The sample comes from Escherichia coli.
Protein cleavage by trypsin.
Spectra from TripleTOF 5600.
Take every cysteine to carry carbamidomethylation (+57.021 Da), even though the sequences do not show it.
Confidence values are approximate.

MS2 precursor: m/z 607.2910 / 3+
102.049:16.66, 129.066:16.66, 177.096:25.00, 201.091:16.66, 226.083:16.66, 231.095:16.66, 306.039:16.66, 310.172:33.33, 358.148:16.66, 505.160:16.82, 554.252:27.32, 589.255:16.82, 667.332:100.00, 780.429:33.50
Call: GFEMDFAELLLEDYK
Confidence: 90%
Mass error: +6.9 ppm; Bond coverage: 4 of 14; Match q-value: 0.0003; Measured neutral mass: 1818.851 Da; Order not fixed by the main ion series: G1-L9, E12-D13, Y14-K15
Explained peaks: y2 = 310.172, y4 = 554.252, y5 = 667.332, y6 = 780.429